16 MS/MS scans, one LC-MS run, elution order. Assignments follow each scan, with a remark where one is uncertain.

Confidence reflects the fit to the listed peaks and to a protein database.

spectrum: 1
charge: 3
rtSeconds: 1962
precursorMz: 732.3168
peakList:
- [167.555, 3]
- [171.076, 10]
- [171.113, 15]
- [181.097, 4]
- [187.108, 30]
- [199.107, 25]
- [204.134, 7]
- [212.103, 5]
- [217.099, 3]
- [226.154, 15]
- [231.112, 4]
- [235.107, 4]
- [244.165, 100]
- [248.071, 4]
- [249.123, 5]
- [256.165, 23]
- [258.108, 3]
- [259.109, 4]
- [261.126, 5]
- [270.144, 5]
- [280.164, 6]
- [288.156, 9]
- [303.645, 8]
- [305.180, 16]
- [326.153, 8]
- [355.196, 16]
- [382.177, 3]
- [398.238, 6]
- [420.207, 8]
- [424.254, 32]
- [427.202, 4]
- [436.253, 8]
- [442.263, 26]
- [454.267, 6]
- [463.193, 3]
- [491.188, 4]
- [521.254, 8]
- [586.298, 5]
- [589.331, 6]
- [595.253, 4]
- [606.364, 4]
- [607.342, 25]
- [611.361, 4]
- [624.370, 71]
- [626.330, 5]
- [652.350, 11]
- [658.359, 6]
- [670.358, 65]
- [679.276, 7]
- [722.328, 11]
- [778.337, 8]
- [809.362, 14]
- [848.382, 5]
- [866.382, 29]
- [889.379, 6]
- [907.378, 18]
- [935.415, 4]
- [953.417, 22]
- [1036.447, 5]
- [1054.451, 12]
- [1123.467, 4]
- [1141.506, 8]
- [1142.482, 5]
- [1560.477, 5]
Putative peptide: TK[Carboxymethyl]SC[Carbamidomethyl]SGVEFSTSGSSNTDTGK, probability 70%
Identified fragments:
- y2, 204.134
- y3, 305.180
- y4, 420.207
- y5, 521.254
- y7, 722.328
- y8, 809.362
- y9, 866.382
- y10, 953.417
- y12, 1141.506
- b2, 288.156
- b6, 679.276
- b7, 778.337
- b8, 907.378
- b9, 1054.451
- y2-NH3, 187.108
- y9-H2O, 848.382
- y10-H2O, 935.415
- b2-H2O, 270.144
- b4-H2O^2+, 259.109
- b8-H2O, 889.379
- b9-H2O, 1036.447
- b10-H2O, 1123.467

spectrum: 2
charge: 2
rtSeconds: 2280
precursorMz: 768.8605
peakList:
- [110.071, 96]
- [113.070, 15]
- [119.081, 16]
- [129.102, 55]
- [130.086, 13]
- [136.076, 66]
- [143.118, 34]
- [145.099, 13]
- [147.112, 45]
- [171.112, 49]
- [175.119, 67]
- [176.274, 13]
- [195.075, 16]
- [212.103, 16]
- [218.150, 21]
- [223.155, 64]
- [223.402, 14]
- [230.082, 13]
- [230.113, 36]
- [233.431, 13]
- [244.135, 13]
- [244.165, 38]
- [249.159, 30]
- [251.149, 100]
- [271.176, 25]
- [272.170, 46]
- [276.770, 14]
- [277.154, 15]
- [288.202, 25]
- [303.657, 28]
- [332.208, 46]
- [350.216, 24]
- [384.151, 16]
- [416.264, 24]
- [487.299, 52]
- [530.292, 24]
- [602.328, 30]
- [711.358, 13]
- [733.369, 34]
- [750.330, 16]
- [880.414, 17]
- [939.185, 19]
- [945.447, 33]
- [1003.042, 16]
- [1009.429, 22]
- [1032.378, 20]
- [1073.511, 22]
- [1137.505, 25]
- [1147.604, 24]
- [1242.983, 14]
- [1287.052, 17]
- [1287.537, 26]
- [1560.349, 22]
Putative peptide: VATQQEM[Oxidation]MDAQLR, probability 95%
Source protein: NADH dehydrogenase [ubiquinone] 1 beta subcomplex subunit 7 (NDUFB7, P17568) | Location: 40-52 | Specificity: one end was not made by the enzyme | Order not shown by the fragments: V1-A2, T3-Q4
Identified fragments:
- y1, 175.119
- y2, 288.202
- y3, 416.264
- y4, 487.299
- y5, 602.328
- y6, 733.369
- y7, 880.414
- y8, 1009.429
- y9, 1137.505
- b2, 171.112
- y2-NH3, 271.176
- y8-CH4SO, 945.447
- y9-CH4SO, 1073.511
- a2, 143.118
- a3, 244.165

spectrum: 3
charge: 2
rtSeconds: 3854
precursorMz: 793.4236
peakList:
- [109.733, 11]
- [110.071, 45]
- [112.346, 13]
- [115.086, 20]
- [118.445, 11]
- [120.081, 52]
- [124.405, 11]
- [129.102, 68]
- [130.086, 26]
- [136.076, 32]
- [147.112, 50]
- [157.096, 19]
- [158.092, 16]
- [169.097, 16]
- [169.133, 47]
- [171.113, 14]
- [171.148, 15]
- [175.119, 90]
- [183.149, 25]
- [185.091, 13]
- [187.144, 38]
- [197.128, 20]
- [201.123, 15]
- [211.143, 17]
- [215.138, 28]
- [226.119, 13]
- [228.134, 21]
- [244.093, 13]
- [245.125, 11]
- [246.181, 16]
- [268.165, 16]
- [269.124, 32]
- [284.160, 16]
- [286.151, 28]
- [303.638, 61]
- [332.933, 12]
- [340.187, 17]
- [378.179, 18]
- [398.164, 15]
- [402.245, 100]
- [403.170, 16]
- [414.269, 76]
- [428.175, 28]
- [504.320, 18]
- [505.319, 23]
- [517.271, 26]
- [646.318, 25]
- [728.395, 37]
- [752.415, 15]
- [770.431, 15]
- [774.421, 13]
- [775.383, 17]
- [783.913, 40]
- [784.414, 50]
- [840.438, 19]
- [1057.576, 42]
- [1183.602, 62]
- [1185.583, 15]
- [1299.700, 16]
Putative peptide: EREIAQLVEDVQR with an M+1 precursor, probability 99%
Source protein: Homeobox protein cut-like 1 (CUX1, P39880) | Location: 296-308 | Order not shown by the fragments: E3-I4, A5-V8, V11-Q12
Identified fragments:
- y1, 175.119
- y3, 402.245
- y4, 517.271
- y5, 646.318
- y9, 1057.576
- y11, 1299.700
- y12^2+, 728.395
- b2, 286.151
- b10, 1183.602
- y1-NH3, 158.092
- b2-NH3, 269.124
- b3-NH3, 398.164
- p-H2O^2+, 783.913
- p-NH3^2+, 784.414

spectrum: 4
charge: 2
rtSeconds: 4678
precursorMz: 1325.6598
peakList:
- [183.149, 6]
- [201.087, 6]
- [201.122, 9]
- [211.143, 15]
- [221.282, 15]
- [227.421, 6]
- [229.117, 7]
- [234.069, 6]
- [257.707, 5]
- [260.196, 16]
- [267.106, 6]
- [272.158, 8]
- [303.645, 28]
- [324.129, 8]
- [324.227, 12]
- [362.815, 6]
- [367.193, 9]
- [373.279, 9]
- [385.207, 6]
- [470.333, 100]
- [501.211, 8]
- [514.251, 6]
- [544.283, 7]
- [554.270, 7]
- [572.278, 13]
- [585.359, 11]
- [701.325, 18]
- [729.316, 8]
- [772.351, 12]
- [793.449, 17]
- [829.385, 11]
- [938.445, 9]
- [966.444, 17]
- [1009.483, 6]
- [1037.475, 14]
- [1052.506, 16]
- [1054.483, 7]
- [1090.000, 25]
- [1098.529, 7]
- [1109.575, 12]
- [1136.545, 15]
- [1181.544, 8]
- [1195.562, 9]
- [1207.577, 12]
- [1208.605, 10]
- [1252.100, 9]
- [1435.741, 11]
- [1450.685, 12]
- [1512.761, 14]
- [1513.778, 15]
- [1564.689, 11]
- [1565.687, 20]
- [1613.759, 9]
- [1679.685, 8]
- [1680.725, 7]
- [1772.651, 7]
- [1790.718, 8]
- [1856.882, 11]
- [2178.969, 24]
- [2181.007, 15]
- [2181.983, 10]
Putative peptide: TVAYHEAGHAVAGWYLEHADPLLK with an M+2 precursor, probability 99%
Source protein: Mitochondrial inner membrane m-AAA protease component AFG3L2 (AFG3L2, Q9Y4W6) | Location: 570-593 | Order not shown by the fragments: T1-V2, Y4-H5, G13-W14, L16-E17, H18-A19, L23-K24
Identified fragments:
- y2, 260.196
- y3, 373.279
- y4, 470.333
- y5, 585.359
- y7, 793.449
- y13, 1512.761
- b2, 201.122
- b3, 272.158
- b5, 572.278
- b6, 701.325
- b7, 772.351
- b8, 829.385
- b9, 966.444
- b10, 1037.475
- b11, 1136.545
- b12, 1207.577
- b14, 1450.685
- b15, 1613.759
- b20, 2178.969
- b20^2+, 1090.000
- b5-H2O, 554.270
- a5, 544.283
- a9, 938.445
- a10, 1009.483
- int(PL-CO), 183.149
- int(EA), 201.087
- int(PL), 211.143
- int(HE), 267.106
- int(HAD), 324.129
- int(PLL), 324.227

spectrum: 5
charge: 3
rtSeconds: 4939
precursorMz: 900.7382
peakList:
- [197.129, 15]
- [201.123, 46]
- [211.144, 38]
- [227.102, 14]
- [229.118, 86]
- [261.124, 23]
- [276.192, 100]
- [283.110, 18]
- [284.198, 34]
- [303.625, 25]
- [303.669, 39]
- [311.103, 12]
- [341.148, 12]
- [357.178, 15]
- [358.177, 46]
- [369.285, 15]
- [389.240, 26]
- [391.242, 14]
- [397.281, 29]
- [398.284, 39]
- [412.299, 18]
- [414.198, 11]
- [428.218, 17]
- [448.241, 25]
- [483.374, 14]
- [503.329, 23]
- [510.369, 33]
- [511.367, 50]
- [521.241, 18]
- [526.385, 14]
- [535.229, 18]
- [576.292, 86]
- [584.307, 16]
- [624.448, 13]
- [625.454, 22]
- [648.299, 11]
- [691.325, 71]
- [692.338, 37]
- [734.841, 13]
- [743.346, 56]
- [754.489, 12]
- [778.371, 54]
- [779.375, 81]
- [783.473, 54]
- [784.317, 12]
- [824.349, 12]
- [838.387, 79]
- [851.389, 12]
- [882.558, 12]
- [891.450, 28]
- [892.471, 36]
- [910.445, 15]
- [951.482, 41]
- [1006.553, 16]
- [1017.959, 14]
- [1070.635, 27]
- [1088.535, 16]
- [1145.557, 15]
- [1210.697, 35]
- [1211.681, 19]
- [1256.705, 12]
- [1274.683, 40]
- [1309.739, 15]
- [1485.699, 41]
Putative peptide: VEYPIM[Oxidation]YSTDPENGHIFN[Deamidated]C[Carbamidomethyl]IQR, probability 90%
Source protein: Glutathione S-transferase 3, mitochondrial (MGST3, O14880) | Location: 38-59 | Order not shown by the fragments: V1-E2, Y3-S8, T9-D10, P11-N13, C19-R22
Identified fragments:
- y4, 576.292
- y5, 691.325
- y6, 838.387
- y7, 951.482
- y8, 1088.535
- y9, 1145.557
- y12, 1485.699
- y12^2+, 743.346
- y14^2+, 851.389
- b2, 229.118
- y12-NH3^2+, 734.841
- b5-H2O, 584.307
- a2, 201.123
- int(PEN), 341.148
- int(YPIM[Oxidation]), 521.241
- int(PENGH), 535.229

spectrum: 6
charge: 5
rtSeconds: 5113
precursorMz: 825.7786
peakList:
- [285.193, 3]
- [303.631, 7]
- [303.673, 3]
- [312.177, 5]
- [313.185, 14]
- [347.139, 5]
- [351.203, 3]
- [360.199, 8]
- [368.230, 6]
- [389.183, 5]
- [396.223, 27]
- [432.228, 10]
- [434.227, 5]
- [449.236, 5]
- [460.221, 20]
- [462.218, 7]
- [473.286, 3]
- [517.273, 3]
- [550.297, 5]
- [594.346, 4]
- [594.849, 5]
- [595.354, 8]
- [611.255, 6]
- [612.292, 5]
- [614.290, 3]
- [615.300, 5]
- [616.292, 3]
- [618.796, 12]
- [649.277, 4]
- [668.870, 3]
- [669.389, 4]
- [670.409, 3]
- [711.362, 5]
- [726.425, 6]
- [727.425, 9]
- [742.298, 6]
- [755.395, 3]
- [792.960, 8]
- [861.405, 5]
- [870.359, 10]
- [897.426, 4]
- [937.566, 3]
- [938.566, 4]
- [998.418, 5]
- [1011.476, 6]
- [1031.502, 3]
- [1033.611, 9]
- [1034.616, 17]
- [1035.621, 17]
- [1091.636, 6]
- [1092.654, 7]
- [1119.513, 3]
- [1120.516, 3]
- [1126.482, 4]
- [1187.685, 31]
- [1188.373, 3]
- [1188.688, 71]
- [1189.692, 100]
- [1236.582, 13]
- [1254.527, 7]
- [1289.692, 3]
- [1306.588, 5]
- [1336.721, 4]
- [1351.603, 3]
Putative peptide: RGSM[Oxidation]YMQQQQPLLSTQDFNMAADIDPQNADVYHHR with an M+3 precursor, probability 75%; alternatively RGSMYM[Oxidation]QQQQPLLSTQDFNMAADIDPQNADVYHHR with an M+3 precursor, probability 5%
Source protein: Mitochondrial import receptor subunit TOM70 (TOMM70, O94826) | Location: 373-407
Identified fragments (top candidate):
- y2, 312.177
- y3, 449.236
- y4, 612.292
- y5, 711.362
- y7, 897.426
- y8, 1011.476
- y10, 1236.582
- y10^2+, 618.796
- y15^2+, 861.405
- b5, 611.255
- b6, 742.298
- b7, 870.359
- b8, 998.418
- b9, 1126.482
- b10, 1254.527
- b11, 1351.603

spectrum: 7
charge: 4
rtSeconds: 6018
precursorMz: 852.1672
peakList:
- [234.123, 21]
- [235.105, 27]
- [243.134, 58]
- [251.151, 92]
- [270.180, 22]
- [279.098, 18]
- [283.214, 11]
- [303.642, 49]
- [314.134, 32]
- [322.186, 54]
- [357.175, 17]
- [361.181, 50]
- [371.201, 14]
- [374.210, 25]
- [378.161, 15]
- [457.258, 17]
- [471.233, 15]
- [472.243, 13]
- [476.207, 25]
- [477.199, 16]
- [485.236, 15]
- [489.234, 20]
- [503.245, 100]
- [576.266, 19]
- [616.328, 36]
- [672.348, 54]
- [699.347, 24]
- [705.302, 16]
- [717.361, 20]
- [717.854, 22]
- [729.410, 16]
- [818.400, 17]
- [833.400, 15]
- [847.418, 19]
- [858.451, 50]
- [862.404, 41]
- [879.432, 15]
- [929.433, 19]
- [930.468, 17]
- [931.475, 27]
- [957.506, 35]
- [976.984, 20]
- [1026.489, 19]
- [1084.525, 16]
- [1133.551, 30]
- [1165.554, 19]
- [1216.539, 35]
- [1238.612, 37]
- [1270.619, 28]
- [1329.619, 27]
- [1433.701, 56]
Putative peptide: IELTLTELHDGLPDETANLLNEQNC[Carbamidomethyl]VTHSK with an M+1 precursor, probability 55%; alternatively IELTLTELHDGLPDETAN[Deamidated]LLNEQNC[Carbamidomethyl]VTHSK, probability 5%
Identified fragments (top candidate):
- y3, 371.201
- y4, 472.243
- y10, 1216.539
- y11, 1329.619
- y16^2+, 929.433
- b2, 243.134
- b4, 457.258
- y6-H2O^2+, 357.175
- y18-H2O^2+, 1026.489
- p-H2O^4+, 847.418

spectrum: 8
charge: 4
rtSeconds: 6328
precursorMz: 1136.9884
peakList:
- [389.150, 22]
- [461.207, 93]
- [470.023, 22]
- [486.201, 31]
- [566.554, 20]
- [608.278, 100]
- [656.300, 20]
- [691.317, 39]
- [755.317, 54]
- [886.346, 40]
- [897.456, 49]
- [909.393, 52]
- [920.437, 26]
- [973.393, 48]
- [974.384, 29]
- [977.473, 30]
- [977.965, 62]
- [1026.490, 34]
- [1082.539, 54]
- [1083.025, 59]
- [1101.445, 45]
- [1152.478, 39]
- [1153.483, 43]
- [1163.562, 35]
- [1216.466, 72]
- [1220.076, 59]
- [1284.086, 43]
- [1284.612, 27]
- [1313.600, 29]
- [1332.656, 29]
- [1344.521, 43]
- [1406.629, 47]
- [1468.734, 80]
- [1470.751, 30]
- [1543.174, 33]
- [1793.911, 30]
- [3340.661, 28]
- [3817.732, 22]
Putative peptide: AREGVMEFLLANHPLDC[Carbamidomethyl]PIC[Carbamidomethyl]DQGGEC[Carbamidomethyl]DLQDQSMM[Oxidation]FGNDR with an M+3 precursor, probability 90%
Source protein: NADH-ubiquinone oxidoreductase 75 kDa subunit, mitochondrial (NDUFS1, P28331) | Location: 112-150 | Order not shown by the fragments: A1-F8, L9-H13, P14-D16, P18-I19, C20-D21, G23-D27, G36-R39
Identified fragments:
- y4, 461.207
- y5, 608.278
- y6, 755.317
- y7, 886.346
- y8, 973.393
- y9, 1101.445
- y10, 1216.466
- y11, 1344.521
- b8, 920.437
- b13, 1468.734
- b16, 1793.911
- b16^2+, 897.456
- b17^2+, 977.473
- b19^2+, 1082.539
- b21^2+, 1220.076
- b22^2+, 1284.086
- b27^2+, 1543.174
- y6-CH4SO, 691.317
- y8-CH4SO, 909.393
- y10-CH4SO, 1152.478
- int(LDC[Carbamidomethyl]), 389.150
- int(PLDC[Carbamidomethyl]), 486.201
- y10-CH4SO isotope, 1153.483

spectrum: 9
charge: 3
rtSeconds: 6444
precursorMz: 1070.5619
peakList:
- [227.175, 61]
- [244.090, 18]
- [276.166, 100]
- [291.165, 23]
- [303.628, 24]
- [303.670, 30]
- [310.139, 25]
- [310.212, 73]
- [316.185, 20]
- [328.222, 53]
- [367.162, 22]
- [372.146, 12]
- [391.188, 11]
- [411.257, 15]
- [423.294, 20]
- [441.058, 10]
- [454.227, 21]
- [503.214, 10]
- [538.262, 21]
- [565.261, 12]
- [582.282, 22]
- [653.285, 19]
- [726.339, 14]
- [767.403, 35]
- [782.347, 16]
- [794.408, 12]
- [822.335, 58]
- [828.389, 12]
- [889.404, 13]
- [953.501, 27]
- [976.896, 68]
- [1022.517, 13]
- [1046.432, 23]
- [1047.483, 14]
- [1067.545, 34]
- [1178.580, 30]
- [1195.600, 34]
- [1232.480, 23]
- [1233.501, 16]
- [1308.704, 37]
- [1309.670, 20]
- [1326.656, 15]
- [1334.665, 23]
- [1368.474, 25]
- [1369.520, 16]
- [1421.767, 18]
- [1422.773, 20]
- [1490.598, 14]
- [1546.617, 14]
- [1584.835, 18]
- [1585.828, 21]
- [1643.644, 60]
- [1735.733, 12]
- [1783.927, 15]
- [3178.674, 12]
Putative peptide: IITITGTQDQIQNAQYLLQNSVK[Carbamidomethyl]QYSGK, probability 90%
Source protein: Heterogeneous nuclear ribonucleoprotein K (HNRNPK, P61978) | Location: 434-461 | Order not shown by the fragments: I4-T5, G6-N13, A14-Q15, S21-V22, S26-K28
Identified fragments:
- y3, 291.165
- y4, 454.227
- y5, 582.282
- y6, 767.403
- y8, 953.501
- y9, 1067.545
- y10, 1195.600
- y12, 1421.767
- y13, 1584.835
- y15, 1783.927
- y23^2+, 1334.665
- b2, 227.175
- b3, 328.222
- y5-NH3, 565.261
- y10-NH3, 1178.580
- b3-H2O, 310.212
- b4-H2O, 423.294
- int(TIT), 316.185
- y12 isotope, 1422.773
- y13 isotope, 1585.828

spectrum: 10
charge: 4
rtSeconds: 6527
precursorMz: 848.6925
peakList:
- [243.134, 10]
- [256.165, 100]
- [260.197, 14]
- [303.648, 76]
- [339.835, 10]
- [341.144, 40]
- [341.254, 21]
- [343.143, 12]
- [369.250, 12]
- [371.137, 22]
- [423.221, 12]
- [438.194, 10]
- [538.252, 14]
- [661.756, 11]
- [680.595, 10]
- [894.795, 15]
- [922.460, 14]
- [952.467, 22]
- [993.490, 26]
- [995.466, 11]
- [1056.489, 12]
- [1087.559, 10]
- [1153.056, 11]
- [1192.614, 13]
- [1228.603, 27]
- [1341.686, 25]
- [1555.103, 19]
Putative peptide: LAALPENPPAIDWAYYKANVAKAGLVDDFEK with an M+2 precursor, probability 55%
Identified fragments:
- y3, 423.221
- y4, 538.252
- y8, 922.460
- y9, 993.490
- y11, 1192.614
- b3, 256.165
- b4, 369.250
- a4, 341.254
- int(PEN), 341.144

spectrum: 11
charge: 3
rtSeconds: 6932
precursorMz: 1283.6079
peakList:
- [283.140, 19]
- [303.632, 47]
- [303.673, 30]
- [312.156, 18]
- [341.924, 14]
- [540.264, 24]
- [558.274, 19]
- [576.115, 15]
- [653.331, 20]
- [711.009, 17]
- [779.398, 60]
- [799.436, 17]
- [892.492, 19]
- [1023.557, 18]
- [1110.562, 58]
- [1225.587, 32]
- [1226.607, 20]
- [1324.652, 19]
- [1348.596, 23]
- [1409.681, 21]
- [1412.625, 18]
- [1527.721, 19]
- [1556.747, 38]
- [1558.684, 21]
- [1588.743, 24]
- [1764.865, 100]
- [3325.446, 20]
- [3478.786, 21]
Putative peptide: ELLDSLPM[Oxidation]DAYTHGC[Carbamidomethyl]ILHPELTVDSMIPAYATTR with an M+2 precursor, probability 60%
Identified fragments:
- y7, 779.398
- y8, 892.492
- y10, 1110.562
- y11, 1225.587
- y12, 1324.652
- y16, 1764.865
- y28^2+, 1588.743
- b5, 558.274
- y28-CH4SO^2+, 1556.747
- b5-H2O, 540.264

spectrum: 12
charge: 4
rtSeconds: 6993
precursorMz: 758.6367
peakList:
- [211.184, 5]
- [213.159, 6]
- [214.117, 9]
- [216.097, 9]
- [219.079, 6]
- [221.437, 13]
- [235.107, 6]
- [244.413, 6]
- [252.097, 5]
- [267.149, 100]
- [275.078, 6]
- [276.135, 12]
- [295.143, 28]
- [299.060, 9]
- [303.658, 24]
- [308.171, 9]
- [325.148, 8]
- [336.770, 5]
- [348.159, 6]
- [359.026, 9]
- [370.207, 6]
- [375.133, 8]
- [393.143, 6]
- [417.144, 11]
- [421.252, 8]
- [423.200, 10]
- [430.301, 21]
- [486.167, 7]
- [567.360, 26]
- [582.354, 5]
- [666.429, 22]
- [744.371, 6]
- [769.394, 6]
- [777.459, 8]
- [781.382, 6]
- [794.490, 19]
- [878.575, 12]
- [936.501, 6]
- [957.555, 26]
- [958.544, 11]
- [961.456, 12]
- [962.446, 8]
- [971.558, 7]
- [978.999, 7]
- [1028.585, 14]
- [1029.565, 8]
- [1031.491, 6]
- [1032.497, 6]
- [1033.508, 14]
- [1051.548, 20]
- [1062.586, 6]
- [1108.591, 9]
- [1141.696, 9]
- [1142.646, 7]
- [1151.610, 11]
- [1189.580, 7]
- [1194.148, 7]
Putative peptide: FFQSAM[Oxidation]SIC[Carbamidomethyl]SSLRDLELAYQVHGLLK with an M+2 precursor, probability 90%
Source protein: Small ribosomal subunit protein mS39 (PTCD3, Q96EY7) | Location: 415-440 | Order not shown by the fragments: S4-M6, S7-I8, C9-L17, G23-K26
Identified fragments:
- y4, 430.301
- y5, 567.360
- y6, 666.429
- y7, 794.490
- y8, 957.555
- y9, 1028.585
- y18^2+, 1051.548
- y20^2+, 1151.610
- b2, 295.143
- b3, 423.200
- y7-NH3, 777.459
- a2, 267.149
- int(QS), 216.097
- int(AM[Oxidation]), 219.079
- int(AY), 235.107
- int(FQ), 276.135
- int(HGL), 308.171
- int(M[Oxidation]SI), 348.159
- int(SAM[Oxidation]S), 393.143
- int(HGLL), 421.252

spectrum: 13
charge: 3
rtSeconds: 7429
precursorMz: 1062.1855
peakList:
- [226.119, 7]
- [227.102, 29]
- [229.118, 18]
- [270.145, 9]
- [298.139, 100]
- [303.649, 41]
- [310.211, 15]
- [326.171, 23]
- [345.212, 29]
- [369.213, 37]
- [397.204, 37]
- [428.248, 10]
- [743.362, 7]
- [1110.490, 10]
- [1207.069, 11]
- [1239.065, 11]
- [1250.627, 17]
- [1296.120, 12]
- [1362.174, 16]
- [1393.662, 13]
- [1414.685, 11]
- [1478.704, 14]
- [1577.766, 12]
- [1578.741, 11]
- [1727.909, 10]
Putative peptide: APEVPVISGAFC[Carbamidomethyl]YDVVLDSKLDEWM[Oxidation]PTK with an M+2 precursor, probability 85%
Source protein: Large ribosomal subunit protein mL39 (MRPL39, Q9NYK5) | Location: 169-196 | Order not shown by the fragments: A1-E3, P5-I7, S8-V15, L17-D18, S19-M25, P26-K28
Identified fragments:
- y3, 345.212
- y10, 1250.627
- y12, 1478.704
- y13, 1577.766
- y21^2+, 1239.065
- y24^2+, 1393.662
- b3, 298.139
- b4, 397.204
- y4-CH4SO, 428.248
- y6-CH4SO, 743.362
- y21-CH4SO^2+, 1207.069
- a3, 270.145
- a4, 369.213
- int(PE), 227.102
- int(EV), 229.118
- int(PVI), 310.211
- int(PEV), 326.171

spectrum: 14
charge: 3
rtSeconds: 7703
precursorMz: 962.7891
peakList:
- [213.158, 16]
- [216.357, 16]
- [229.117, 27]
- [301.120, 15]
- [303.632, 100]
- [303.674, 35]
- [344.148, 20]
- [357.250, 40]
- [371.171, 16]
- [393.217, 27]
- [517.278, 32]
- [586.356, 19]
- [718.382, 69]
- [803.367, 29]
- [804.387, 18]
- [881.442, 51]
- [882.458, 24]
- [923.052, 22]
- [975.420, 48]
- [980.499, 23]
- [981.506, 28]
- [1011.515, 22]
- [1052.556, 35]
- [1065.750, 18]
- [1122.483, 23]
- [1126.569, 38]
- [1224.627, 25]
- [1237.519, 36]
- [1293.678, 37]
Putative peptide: VLGTLENGNLDLYFVDFGDNGDC[Carbamidomethyl]PLK with an M+1 precursor, probability 80%; alternatively VLGTLEN[Deamidated]GNLDLYFVDFGDNGDC[Carbamidomethyl]PLK, probability 10%
Source protein: Tudor and KH domain-containing protein (TDRKH, Q9Y2W6) | Location: 375-400
Identified fragments (top candidate):
- y3, 357.250
- y4, 517.278
- y7, 803.367
- y9, 975.420
- y10, 1122.483
- y11, 1237.519
- b2, 213.158
- b11, 1126.569
- b9-NH3, 881.442
- int(C[Carbamidomethyl]PL), 371.171

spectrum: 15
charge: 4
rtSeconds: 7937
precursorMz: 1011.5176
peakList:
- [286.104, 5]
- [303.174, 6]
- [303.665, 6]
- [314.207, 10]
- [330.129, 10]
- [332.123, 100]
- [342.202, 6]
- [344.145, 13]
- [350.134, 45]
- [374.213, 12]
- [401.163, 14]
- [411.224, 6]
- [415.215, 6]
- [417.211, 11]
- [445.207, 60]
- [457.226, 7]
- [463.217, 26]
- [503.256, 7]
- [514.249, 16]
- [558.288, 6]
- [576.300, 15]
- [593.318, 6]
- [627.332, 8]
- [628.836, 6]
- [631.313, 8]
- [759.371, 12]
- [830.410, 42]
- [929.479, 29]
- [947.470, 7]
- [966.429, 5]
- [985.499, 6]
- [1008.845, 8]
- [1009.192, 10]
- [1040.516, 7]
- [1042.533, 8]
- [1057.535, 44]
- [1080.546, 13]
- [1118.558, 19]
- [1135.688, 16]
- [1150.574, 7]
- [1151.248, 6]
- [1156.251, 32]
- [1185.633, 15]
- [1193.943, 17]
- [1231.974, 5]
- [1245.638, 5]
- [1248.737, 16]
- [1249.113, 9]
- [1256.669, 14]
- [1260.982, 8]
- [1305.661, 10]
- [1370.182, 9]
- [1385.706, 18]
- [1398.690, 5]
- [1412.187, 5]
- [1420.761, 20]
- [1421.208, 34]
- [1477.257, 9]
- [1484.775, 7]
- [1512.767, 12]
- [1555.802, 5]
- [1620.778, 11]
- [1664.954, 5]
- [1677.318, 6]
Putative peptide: DFSLILDDVAITELSFSREYTAAVEAKQVAQQEAQR with an M+1 precursor, probability 99%
Source protein: Prohibitin-2 (PHB2, Q99623) | Location: 174-209 | Order not shown by the fragments: D1-S3, D7-V9, S15-A22, Q35-R36
Identified fragments:
- y2, 303.174
- y3, 374.213
- y4, 503.256
- y5, 631.313
- y6, 759.371
- y7, 830.410
- y8, 929.479
- y9, 1057.535
- y10, 1185.633
- y10^2+, 593.318
- y11, 1256.669
- y11^2+, 628.836
- y12, 1385.706
- y13, 1484.775
- y14, 1555.802
- y22^2+, 1249.113
- y23^2+, 1305.661
- y24^2+, 1370.182
- y25^3+, 947.470
- y26^2+, 1477.257
- y27^2+, 1512.767
- y27^3+, 1008.845
- y30^2+, 1677.318
- y30^3+, 1118.558
- y31^3+, 1156.251
- y32^3+, 1193.943
- b3, 350.134
- b4, 463.217
- b5, 576.300
- y9-NH3, 1040.516
- y25-NH3^2+, 1412.187
- b3-H2O, 332.123
- b4-H2O, 445.207
- b5-H2O, 558.288
- int(SLI), 314.207
- int(DDV), 330.129
- int(ILD), 342.202
- int(LDD), 344.145
- int(DDVA), 401.163
- int(AITE), 415.215
- int(ILDD), 457.226

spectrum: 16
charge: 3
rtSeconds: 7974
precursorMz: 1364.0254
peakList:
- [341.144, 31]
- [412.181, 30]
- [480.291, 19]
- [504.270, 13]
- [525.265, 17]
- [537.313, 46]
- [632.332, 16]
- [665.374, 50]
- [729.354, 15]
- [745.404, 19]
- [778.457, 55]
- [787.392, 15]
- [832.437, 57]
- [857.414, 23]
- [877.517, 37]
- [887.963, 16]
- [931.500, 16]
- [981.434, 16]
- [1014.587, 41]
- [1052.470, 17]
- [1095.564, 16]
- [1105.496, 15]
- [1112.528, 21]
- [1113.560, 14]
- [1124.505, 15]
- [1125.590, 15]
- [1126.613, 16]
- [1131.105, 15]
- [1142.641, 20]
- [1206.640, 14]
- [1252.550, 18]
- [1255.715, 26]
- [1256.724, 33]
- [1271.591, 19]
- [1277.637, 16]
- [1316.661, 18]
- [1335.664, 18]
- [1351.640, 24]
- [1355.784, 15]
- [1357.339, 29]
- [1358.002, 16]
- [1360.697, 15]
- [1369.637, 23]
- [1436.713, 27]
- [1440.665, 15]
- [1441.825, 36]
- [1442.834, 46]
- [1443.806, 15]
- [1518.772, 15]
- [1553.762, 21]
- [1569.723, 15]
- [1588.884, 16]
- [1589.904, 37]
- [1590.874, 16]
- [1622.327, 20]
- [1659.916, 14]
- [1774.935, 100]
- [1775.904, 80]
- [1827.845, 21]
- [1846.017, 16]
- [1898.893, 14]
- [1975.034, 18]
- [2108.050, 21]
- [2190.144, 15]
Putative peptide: SSVSTEPLALGAFVVPNEAIGFQ[Deamidated]PQLTEFQVSLQDLEK, probability 55%; alternatively SSVSTEPLALGAFVVPN[Deamidated]EAIGFQPQLTEFQVSLQDLEK, probability 25%; alternatively SSVSTEPLALGAFVVPNEAIGFQPQ[Deamidated]LTEFQVSLQDLEK, probability 10%
Source protein: Nuclease EXOG, mitochondrial (EXOG, Q9Y2C4) | Location: 237-274
Identified fragments (top candidate):
- y4, 504.270
- y5, 632.332
- y6, 745.404
- y7, 832.437
- y8, 931.500
- y10, 1206.640
- y11, 1335.664
- y12, 1436.713
- y15, 1774.935
- y15^2+, 887.963
- y18, 2108.050
- y23^2+, 1316.661
- b12, 1113.560
- b12-H2O, 1095.564
- int(PNE), 341.144
- int(PNEA), 412.181
- int(PNEAI), 525.265

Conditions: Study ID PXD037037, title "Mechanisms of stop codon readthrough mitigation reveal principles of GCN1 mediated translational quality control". The study covers Caenorhabditis elegans and Homo sapiens. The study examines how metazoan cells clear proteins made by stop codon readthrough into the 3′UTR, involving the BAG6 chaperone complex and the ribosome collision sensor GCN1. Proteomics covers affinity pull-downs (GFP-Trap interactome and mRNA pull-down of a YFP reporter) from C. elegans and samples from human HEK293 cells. Protease used: trypsin. Run on Q Exactive HF, fragmented with HCD.